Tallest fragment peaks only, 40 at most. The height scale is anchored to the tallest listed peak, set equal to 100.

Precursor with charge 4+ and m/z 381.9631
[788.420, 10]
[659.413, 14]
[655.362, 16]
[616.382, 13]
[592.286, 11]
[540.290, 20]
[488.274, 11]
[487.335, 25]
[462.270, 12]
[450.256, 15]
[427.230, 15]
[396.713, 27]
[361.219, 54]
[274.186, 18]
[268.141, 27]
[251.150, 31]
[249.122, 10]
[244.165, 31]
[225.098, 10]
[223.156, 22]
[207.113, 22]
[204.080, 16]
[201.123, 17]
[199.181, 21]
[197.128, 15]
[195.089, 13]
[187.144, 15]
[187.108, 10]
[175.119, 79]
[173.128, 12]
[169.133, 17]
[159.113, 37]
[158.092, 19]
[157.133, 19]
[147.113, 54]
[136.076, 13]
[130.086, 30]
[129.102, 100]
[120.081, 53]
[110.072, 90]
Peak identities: y1 +R = 175.12, y2 +V = 274.19, y3 +S = 361.22, y4 +T = 462.27, b6 = 655.36, b7++ +H = 396.71, y1-NH3 = 158.09, y8-NH3++ = 427.23, a2 = 204.08, imm(H) = 110.07
Rank 1: C[Carbamidomethyl]AKPVVHLSATSVR - 90%
Precursor mass error: -0.6 ppm
Matched intensity: 33%
Cleavages seen: 6 of 13
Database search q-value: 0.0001
Measured neutral mass: 1523.823 Da

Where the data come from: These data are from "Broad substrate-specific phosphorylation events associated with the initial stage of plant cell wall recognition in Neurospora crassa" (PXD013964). The sample originates from Neurospora crassa. Experimental condition: strain: FGSC 2489; genotype: wild type; medium: Vogel's salts, pre-grown on 2% sucrose; treatment: glucomannodextrins; dose: 2 mM; time: 2 minute. The peptides come from proteins digested with trypsin. Instrument: Q Exactive.